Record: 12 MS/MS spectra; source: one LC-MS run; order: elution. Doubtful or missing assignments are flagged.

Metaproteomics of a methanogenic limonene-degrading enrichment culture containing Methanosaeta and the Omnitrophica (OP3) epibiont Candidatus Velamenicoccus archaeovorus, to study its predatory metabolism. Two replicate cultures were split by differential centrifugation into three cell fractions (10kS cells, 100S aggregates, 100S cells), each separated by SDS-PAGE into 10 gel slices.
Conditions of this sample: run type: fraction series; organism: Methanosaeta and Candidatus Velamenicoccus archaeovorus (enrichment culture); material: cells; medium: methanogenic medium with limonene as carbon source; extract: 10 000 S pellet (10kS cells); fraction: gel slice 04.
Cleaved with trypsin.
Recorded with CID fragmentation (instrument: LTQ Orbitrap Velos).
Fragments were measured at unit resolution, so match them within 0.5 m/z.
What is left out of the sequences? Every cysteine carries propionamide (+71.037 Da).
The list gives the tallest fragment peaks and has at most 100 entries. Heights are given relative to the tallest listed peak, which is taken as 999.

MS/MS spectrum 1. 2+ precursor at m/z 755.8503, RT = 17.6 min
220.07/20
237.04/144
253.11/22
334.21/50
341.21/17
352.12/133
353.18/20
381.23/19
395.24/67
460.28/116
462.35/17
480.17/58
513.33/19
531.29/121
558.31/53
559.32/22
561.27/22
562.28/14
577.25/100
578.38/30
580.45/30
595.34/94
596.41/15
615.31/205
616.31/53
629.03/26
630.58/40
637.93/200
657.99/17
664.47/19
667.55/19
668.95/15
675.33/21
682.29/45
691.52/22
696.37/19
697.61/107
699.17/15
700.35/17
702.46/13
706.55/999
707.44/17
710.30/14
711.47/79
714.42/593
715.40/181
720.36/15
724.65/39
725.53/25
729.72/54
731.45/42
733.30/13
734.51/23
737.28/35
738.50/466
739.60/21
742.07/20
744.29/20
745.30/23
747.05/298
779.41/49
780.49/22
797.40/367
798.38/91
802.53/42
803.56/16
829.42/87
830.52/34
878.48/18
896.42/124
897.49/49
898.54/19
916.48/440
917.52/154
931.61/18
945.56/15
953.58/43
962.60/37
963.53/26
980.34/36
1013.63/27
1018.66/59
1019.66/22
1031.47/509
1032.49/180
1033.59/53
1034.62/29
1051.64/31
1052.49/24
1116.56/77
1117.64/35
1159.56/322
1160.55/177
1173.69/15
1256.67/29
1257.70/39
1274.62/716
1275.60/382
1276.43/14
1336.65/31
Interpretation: VHDKDSDVGYGYR
Certainty: confident, 99%
Alternative assignments: none in contention
Calculated monoisotopic mass: 1509.6848 Da
Precursor error: +0.8 ppm
Cleavages seen: 11 of 12
Order not shown by the fragments: G11-Y12
Annotated peaks: 395.24 is y3; 558.31 is y4; 615.31 is y5; 714.42 is y6; 829.42 is y7; 916.48 is y8; 1031.47 is y9; 1159.56 is y10; 580.45 is y10^2; 1274.62 is y11; 637.93 is y11^2; 706.55 is y12^2; 237.04 is b2; 352.12 is b3; 480.17 is b4; 595.34 is b5; 682.29 is b6; 797.40 is b7; 896.42 is b8; 953.58 is b9; 1116.56 is b10; 1336.65 is b12; 1256.67 is y11-H2O; 697.61 is y12-H2O^2; 334.21 is b3-H2O; 577.25 is b5-H2O; 779.41 is b7-H2O; 747.05 is parent-H2O^2; 353.18 is b3+i; 559.32 is y4+i; 596.41 is b5+i; 616.31 is y5+i; 715.40 is y6+i; 798.38 is b7+i; 830.52 is y7+i; 897.49 is b8+i; 917.52 is y8+i; 1032.49 is y9+i; 1117.64 is b10+i; 1160.55 is y10+i; 1275.60 is y11+i

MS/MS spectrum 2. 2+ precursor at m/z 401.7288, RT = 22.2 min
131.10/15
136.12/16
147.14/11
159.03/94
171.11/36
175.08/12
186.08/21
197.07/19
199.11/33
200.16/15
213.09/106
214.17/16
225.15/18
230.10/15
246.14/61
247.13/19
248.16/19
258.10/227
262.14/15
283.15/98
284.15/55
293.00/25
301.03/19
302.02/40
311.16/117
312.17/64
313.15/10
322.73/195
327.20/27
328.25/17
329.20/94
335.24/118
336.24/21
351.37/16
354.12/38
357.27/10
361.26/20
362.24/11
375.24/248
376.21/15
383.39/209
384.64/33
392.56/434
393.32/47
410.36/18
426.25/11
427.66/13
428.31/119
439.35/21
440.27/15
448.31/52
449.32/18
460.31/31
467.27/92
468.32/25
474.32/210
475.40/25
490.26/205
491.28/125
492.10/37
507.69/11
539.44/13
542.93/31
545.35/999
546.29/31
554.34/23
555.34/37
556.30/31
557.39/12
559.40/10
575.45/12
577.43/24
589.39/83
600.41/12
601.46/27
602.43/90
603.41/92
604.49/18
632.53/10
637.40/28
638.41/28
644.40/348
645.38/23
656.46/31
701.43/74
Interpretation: TGVAVPMK
Certainty: confident, 99%
Alternative assignments: none in contention
Calculated monoisotopic mass: 801.4419 Da
Precursor error: +1.5 ppm
Cleavages seen: 6 of 7
Order not shown by the fragments: P6-M7
Annotated peaks: 375.24 is y3; 474.32 is y4; 545.35 is y5; 644.40 is y6; 322.73 is y6^2; 701.43 is y7; 159.03 is b2; 258.10 is b3; 329.20 is b4; 428.31 is b5; 656.46 is b7; 311.16 is b4-H2O; 392.56 is parent-H2O^2; 376.21 is y3+i; 475.40 is y4+i; 546.29 is y5+i; 645.38 is y6+i

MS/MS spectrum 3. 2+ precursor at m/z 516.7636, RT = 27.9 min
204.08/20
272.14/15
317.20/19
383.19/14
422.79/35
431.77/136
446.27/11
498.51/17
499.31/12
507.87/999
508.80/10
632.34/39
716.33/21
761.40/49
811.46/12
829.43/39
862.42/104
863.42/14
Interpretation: GLTEDAEIGK
Certainty: confident, 99%
Alternative assignments: none in contention
Calculated monoisotopic mass: 1031.5135 Da
Precursor error: -0.8 ppm
Cleavages seen: 6 of 9
Order not shown by the fragments: G1-L2, D5-A6, G9-K10
Annotated peaks: 317.20 is y3; 446.27 is y4; 632.34 is y6; 761.40 is y7; 862.42 is y8; 431.77 is y8^2; 272.14 is b3; 716.33 is b7; 829.43 is b8; 422.79 is y8-H2O^2; 383.19 is b4-H2O; 507.87 is parent-H2O^2; 863.42 is y8+i

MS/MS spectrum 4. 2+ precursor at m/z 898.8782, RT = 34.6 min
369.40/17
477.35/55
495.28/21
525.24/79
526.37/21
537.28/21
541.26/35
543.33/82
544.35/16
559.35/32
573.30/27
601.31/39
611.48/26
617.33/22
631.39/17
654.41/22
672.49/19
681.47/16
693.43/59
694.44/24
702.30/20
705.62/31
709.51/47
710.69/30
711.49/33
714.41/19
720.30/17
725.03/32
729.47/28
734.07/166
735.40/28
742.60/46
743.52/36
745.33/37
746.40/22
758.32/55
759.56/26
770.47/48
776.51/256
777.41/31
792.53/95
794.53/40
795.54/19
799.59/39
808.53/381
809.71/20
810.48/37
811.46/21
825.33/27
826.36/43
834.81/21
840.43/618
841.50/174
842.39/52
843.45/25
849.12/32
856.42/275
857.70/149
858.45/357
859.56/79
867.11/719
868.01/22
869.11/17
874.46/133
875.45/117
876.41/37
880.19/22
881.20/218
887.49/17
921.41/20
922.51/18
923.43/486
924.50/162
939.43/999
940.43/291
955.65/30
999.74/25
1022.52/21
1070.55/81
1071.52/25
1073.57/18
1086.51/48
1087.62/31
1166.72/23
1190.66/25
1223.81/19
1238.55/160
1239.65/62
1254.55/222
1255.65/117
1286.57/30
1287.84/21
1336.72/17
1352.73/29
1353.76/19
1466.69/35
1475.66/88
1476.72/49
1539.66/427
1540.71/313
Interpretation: EKPGMPAM(ox)PPGGGM(ox)GGMY
Certainty: leaning, 75%
Alternative assignments: EKPGM(ox)PAMPPGGGM(ox)GGMY [doubtful, 15%]
Localization is not certain.
Annotated peaks (first sequence): 745.33 is y8; 939.43 is y10; 1086.51 is y11; 1254.55 is y13; 1539.66 is y16; 543.33 is b5; 711.49 is b7; 858.45 is b8; 1166.72 is b12; 808.53 is b17^2; 921.41 is y10-H2O; 525.24 is b5-H2O; 693.43 is b7-H2O; 840.43 is b8-H2O; 1352.73 is b14-H2O; 1466.69 is b16-H2O; 544.35 is b5+i; 746.40 is y8+i; 859.56 is b8+i; 940.43 is y10+i; 1087.62 is y11+i; 1255.65 is y13+i; 1540.71 is y16+i

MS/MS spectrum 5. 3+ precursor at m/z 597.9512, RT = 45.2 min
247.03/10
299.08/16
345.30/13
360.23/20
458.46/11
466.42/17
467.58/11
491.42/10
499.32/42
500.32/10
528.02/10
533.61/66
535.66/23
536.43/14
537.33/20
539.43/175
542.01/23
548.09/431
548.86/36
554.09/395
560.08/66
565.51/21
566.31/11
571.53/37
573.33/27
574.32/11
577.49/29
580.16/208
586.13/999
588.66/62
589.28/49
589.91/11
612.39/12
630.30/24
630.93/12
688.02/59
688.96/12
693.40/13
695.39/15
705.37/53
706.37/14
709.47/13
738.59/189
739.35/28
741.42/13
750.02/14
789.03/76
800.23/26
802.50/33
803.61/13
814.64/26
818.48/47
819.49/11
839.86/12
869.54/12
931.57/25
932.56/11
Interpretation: GGTTTDGEGTLFEHLEK
Certainty: fairly confident, 90%
Alternative assignments: none in contention
Calculated monoisotopic mass: 1790.8323 Da
Precursor error: -0.3 ppm
Cleavages seen: 6 of 16
Order not shown by the fragments: G1-T3, G7-E8, G9-L11, F12-K17
Annotated peaks: 802.50 is y6; 537.33 is y9^2; 630.30 is y11^2; 688.02 is y12^2; 738.59 is y13^2; 789.03 is y14^2; 360.23 is b8^2; 554.09 is y15-H2O^3; 803.61 is y6+i

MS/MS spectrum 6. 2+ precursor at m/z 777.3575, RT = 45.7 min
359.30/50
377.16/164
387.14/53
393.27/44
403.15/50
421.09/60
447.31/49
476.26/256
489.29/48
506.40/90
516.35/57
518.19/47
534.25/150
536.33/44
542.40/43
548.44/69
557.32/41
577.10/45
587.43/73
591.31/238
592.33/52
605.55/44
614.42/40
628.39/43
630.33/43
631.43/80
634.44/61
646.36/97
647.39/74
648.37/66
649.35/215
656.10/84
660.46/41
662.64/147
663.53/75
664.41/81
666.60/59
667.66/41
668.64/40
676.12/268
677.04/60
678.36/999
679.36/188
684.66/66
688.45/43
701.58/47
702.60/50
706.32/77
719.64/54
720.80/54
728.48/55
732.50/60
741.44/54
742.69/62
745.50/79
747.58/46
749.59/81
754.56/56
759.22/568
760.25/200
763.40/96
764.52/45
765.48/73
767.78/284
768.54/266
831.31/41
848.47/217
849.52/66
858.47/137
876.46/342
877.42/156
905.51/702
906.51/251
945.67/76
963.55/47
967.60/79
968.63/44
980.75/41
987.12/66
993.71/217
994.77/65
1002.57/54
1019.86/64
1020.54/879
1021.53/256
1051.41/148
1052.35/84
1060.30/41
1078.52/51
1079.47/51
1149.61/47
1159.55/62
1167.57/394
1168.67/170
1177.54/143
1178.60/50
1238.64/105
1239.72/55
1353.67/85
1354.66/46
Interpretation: ISDAFDGAVSDVSDR
Certainty: confident, 99%
Alternative assignments: none in contention
Calculated monoisotopic mass: 1552.7005 Da
Precursor error: -0.1 ppm
Cleavages seen: 10 of 14
Order not shown by the fragments: I1-S2, A8-V9, S13-R15
Annotated peaks: 377.16 is y3; 476.26 is y4; 591.31 is y5; 678.36 is y6; 848.47 is y8; 905.51 is y9; 1020.54 is y10; 1167.57 is y11; 1238.64 is y12; 1353.67 is y13; 387.14 is b4; 534.25 is b5; 649.35 is b6; 706.32 is b7; 876.46 is b9; 963.55 is b10; 1078.52 is b11; 1177.54 is b12; 1002.57 is y10-H2O; 516.35 is b5-H2O; 858.47 is b9-H2O; 1159.55 is b12-H2O; 506.40 is a5; 592.33 is y5+i; 679.36 is y6+i; 849.52 is y8+i; 877.42 is b9+i; 906.51 is y9+i; 1021.53 is y10+i; 1168.67 is y11+i; 1178.60 is b12+i; 1239.72 is y12+i; 1354.66 is y13+i

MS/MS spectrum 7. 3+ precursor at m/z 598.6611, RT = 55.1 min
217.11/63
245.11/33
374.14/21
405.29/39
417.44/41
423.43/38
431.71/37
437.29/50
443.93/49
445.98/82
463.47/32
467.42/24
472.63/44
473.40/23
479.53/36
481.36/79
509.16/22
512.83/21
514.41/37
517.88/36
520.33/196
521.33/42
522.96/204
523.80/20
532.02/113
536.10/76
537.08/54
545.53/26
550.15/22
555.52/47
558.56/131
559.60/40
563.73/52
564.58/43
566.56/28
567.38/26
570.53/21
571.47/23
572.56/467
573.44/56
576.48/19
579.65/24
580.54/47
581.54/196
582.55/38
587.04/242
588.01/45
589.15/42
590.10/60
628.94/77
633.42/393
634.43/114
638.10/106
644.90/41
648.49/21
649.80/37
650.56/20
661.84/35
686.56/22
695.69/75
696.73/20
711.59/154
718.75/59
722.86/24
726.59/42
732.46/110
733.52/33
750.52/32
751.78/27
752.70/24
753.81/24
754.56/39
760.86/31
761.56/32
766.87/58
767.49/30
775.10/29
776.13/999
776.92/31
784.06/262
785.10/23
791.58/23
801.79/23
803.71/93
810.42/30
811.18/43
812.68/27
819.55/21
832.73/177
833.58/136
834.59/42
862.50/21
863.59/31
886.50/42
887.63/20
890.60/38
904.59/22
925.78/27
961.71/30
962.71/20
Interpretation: VAVAHGLGNAATVLDMVR
Certainty: confident, 99%
Alternative assignments: none in contention
Calculated monoisotopic mass: 1792.9618 Da
Precursor error: -0.2 ppm
Cleavages seen: 8 of 17
Order not shown by the fragments: V1-L7, G8-N9, M16-R18
Annotated peaks: 405.29 is y3; 520.33 is y4; 633.42 is y5; 732.46 is y6; 904.59 is y8; 648.49 is b7; 819.55 is b9; 890.60 is b10; 445.98 is b10^2; 961.71 is b11; 532.02 is b12^2; 581.54 is b13^2; 638.10 is b14^2; 803.71 is y16-H2O^2; 522.96 is b12-H2O^2; 572.56 is b13-H2O^2; 521.33 is y4+i; 634.43 is y5+i; 733.52 is y6+i; 962.71 is b11+i

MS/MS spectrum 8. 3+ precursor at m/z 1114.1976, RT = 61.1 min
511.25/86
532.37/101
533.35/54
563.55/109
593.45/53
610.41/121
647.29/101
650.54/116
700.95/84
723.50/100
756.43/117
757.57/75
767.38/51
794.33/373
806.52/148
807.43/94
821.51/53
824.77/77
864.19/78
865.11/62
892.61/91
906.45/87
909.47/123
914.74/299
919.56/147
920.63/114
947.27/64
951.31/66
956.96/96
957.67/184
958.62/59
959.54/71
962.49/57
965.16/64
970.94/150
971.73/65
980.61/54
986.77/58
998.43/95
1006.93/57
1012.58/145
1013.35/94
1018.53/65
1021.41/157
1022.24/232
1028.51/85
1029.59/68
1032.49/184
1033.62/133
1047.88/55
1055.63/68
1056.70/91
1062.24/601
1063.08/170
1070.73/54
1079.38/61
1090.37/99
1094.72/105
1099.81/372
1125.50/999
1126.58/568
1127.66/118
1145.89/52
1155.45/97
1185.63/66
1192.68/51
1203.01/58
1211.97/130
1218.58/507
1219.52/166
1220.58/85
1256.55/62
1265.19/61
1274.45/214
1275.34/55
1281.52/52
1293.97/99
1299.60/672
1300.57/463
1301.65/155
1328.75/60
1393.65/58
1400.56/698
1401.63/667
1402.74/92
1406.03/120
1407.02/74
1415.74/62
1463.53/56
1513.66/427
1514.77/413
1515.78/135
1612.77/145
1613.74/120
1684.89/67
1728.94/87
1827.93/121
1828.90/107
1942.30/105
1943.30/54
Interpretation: IKQDAEAYLGEPVNEAVITCPAYFDDNQR
Certainty: confident, 99%
Alternative assignments: none in contention
Calculated monoisotopic mass: 3339.5718 Da
Precursor error: -0.2 ppm
Cleavages seen: 15 of 28
Order not shown by the fragments: I1-E6, G10-E11, P12-A16, D26-R29
Annotated peaks: 532.37 is y4; 647.29 is y5; 794.33 is y6; 1028.51 is y8; 1125.50 is y9; 1299.60 is y10; 650.54 is y10^2; 1400.56 is y11; 700.95 is y11^2; 1513.66 is y12; 1612.77 is y13; 1062.24 is y18^2; 1155.45 is y20^2; 1211.97 is y21^2; 1328.75 is y23^2; 756.43 is b7; 919.56 is b8; 1032.49 is b9; 1218.58 is b11; 1728.94 is b16; 1827.93 is b17; 914.74 is b17^2; 970.94 is b18^2; 1021.41 is b19^2; 1192.68 is b22^2; 1274.45 is b23^2; 1281.52 is y10-H2O; 1012.58 is b19-H2O^2; 1099.81 is b20-H2O^2; 1265.19 is b23-H2O^2; 1029.59 is y8+i; 1033.62 is b9+i; 1219.52 is b11+i; 1300.57 is y10+i; 1401.63 is y11+i; 1514.77 is y12+i; 1613.74 is y13+i; 1828.90 is b17+i

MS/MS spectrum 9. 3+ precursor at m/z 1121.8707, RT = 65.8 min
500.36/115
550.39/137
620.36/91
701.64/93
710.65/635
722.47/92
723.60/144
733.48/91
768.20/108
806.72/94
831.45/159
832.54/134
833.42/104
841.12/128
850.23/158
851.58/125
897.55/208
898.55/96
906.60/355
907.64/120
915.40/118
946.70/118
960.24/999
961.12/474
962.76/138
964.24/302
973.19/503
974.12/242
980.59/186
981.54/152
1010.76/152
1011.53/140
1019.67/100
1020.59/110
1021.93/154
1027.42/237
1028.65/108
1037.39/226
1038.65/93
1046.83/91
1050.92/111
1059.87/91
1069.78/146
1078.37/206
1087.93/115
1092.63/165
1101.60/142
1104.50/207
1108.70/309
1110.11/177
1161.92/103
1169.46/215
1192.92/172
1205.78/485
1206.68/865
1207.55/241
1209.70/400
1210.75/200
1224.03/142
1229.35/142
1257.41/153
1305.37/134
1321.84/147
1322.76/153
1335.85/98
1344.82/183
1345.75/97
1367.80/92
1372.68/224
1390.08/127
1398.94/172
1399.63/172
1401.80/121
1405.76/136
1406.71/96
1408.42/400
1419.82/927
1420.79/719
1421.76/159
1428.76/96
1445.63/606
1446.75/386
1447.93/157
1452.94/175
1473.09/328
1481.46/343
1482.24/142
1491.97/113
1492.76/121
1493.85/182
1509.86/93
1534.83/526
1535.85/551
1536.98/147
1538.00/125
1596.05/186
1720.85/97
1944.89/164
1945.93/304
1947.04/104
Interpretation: ISM(ox)GHIATTVSDDTPSSLDPLTQEETAFLDR
Certainty: confident, 99%
Alternative assignments: none in contention
Calculated monoisotopic mass: 3362.5824 Da
Precursor error: +2.3 ppm
Cleavages seen: 13 of 30
Order not shown by the fragments: I1-V10, S11-D13, P15-L18, T26-A27, L29-R31
Annotated peaks: 550.39 is y4; 722.47 is y6; 851.58 is y7; 980.59 is y8; 1108.70 is y9; 1209.70 is y10; 1322.76 is y11; 1419.82 is y12; 710.65 is y12^2; 1534.83 is y13; 768.20 is y13^2; 960.24 is y17^2; 1010.76 is y18^2; 1169.46 is y21^2; 1027.42 is b10; 1344.82 is b13; 1445.63 is b14; 723.60 is b14^2; 1944.89 is b19; 973.19 is b19^2; 1021.93 is b20^2; 1078.37 is b21^2; 1192.92 is b23^2; 1257.41 is b24^2; 1321.84 is b25^2; 1481.46 is b28^2; 1401.80 is y12-H2O; 906.60 is b18-H2O^2; 964.24 is b19-H2O^2; 1398.94 is b27-H2O^2; 1210.75 is y10+i; 1345.75 is b13+i; 1420.79 is y12+i; 1446.75 is b14+i; 1535.85 is y13+i

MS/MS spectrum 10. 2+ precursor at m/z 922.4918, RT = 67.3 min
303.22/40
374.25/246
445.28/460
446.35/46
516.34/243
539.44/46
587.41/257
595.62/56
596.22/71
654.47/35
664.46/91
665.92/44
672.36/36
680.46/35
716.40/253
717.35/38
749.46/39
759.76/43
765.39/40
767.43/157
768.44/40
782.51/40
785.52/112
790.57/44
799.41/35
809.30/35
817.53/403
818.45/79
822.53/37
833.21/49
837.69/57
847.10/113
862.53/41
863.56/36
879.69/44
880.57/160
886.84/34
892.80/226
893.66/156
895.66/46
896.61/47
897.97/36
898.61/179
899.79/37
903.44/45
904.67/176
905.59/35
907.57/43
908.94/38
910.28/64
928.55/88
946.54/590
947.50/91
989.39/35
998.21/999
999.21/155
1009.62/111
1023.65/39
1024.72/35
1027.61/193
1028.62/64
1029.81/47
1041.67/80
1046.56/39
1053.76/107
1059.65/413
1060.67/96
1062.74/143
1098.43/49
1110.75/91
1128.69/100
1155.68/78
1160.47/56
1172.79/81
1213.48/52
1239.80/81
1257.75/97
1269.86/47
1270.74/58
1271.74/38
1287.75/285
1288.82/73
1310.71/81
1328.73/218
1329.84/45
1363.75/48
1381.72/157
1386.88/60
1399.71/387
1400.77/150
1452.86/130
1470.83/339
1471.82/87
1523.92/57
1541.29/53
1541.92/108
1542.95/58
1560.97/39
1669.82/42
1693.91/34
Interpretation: GLISSVDLLETEAAAAQR
Certainty: confident, 99%
Alternative assignments: none in contention
Calculated monoisotopic mass: 1842.9687 Da
Precursor error: +0.2 ppm
Cleavages seen: 15 of 17
Order not shown by the fragments: G1-L2
Annotated peaks: 303.22 is y2; 374.25 is y3; 445.28 is y4; 516.34 is y5; 587.41 is y6; 716.40 is y7; 817.53 is y8; 946.54 is y9; 1059.65 is y10; 1172.79 is y11; 1287.75 is y12; 1386.88 is y13; 1560.97 is y15; 837.69 is y16^2; 672.36 is b7; 785.52 is b8; 898.61 is b9; 1027.61 is b10; 1128.69 is b11; 1257.75 is b12; 1328.73 is b13; 1399.71 is b14; 1470.83 is b15; 1541.92 is b16; 1669.82 is b17; 799.41 is y8-H2O; 928.55 is y9-H2O; 1041.67 is y10-H2O; 1155.68 is y11-NH3; 1270.74 is y12-NH3; 539.44 is b6-H2O; 654.47 is b7-H2O; 767.43 is b8-H2O; 880.57 is b9-H2O; 1009.62 is b10-H2O; 1110.75 is b11-H2O; 1239.80 is b12-H2O; 1310.71 is b13-H2O; 1381.72 is b14-H2O; 1452.86 is b15-H2O; 1523.92 is b16-H2O; 446.35 is y4+i; 717.35 is y7+i; 818.45 is y8+i; 899.79 is b9+i; 947.50 is y9+i; 1028.62 is b10+i; 1060.67 is y10+i; 1271.74 is y12-NH3+i; 1288.82 is y12+i; 1329.84 is b13+i; 1400.77 is b14+i; 1471.82 is b15+i; 1542.95 is b16+i

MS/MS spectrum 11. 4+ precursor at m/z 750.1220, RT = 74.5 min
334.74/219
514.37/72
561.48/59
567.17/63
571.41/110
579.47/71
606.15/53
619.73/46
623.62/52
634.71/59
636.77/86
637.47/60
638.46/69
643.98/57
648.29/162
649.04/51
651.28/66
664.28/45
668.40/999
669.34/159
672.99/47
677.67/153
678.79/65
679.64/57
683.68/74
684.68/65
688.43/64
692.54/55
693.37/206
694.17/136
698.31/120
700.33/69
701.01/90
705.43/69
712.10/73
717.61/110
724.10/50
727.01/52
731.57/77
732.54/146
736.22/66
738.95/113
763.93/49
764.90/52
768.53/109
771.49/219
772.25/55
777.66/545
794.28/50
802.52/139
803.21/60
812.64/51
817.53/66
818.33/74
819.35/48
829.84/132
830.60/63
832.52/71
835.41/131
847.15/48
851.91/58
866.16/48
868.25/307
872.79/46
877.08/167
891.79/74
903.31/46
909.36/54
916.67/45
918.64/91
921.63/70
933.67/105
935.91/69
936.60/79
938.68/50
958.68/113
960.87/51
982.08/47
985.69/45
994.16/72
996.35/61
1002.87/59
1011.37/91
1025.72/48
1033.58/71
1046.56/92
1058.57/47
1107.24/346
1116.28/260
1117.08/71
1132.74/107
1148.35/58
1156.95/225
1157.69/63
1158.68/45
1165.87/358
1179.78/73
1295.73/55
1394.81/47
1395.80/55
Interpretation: LANEGGIYWQYVTGTVYAEDVPGPLER
Certainty: fairly confident, 90%
Alternative assignments: none in contention
Calculated monoisotopic mass: 2996.4556 Da
Precursor error: +1.1 ppm
Cleavages seen: 10 of 26
Order not shown by the fragments: L1-Q10, T13-V16, E19-D20, P24-R27
Annotated peaks: 514.37 is y4; 571.41 is y5; 668.40 is y6; 334.74 is y6^2; 1011.37 is y9; 802.52 is y15^2; 851.91 is y16^2; 933.67 is y17^2; 1132.74 is b10; 1295.73 is b11; 648.29 is b11^2; 1394.81 is b12; 877.08 is b16^2; 958.68 is b17^2; 1116.28 is b20^2; 1165.87 is b21^2; 868.25 is b16-H2O^2; 1107.24 is b20-H2O^2; 669.34 is y6+i

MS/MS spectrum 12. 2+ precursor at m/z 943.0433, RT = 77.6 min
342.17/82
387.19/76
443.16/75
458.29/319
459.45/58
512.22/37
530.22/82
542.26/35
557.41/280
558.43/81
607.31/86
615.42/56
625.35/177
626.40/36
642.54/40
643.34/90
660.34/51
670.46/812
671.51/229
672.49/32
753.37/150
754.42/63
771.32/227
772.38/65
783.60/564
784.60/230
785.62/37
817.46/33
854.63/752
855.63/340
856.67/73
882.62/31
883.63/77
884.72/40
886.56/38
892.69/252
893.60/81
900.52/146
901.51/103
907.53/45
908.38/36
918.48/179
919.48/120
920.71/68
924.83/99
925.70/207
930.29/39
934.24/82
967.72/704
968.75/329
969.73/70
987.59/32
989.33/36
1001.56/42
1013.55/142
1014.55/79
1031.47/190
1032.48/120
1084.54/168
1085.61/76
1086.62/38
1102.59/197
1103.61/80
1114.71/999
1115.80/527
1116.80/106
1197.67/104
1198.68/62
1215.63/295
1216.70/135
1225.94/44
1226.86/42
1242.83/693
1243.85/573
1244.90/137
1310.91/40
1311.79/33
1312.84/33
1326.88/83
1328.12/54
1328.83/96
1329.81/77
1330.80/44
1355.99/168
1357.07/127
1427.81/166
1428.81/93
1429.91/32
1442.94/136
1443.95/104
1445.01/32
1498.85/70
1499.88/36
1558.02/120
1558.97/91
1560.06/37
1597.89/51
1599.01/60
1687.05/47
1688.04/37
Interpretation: TPEDSLQFLAILVAVLR
Certainty: confident, 99%
Alternative assignments: none in contention
Calculated monoisotopic mass: 1884.0720 Da
Precursor error: -0.0 ppm
Cleavages seen: 15 of 16
Order not shown by the fragments: L16-R17
Annotated peaks: 387.19 is y3; 458.29 is y4; 557.41 is y5; 670.46 is y6; 783.60 is y7; 854.63 is y8; 967.72 is y9; 1114.71 is y10; 1242.83 is y11; 1355.99 is y12; 1442.94 is y13; 1558.02 is y14; 1687.05 is y15; 892.69 is y16^2; 443.16 is b4; 530.22 is b5; 643.34 is b6; 771.32 is b7; 918.48 is b8; 1031.47 is b9; 1102.59 is b10; 1215.63 is b11; 1328.83 is b12; 1427.81 is b13; 1498.85 is b14; 1597.89 is b15; 512.22 is b5-H2O; 625.35 is b6-H2O; 753.37 is b7-H2O; 900.52 is b8-H2O; 1013.55 is b9-H2O; 1084.54 is b10-H2O; 1197.67 is b11-H2O; 615.42 is a6; 934.24 is parent-H2O^2; 459.45 is y4+i; 558.43 is y5+i; 626.40 is b6-H2O+i; 671.51 is y6+i; 772.38 is b7+i; 784.60 is y7+i; 855.63 is y8+i; 901.51 is b8-H2O+i; 919.48 is b8+i; 968.75 is y9+i; 1032.48 is b9+i; 1103.61 is b10+i; 1115.80 is y10+i; 1216.70 is b11+i; 1243.85 is y11+i; 1329.81 is b12+i; 1357.07 is y12+i; 1428.81 is b13+i; 1443.95 is y13+i; 1499.88 is b14+i; 1558.97 is y14+i; 1599.01 is b15+i; 1688.04 is y15+i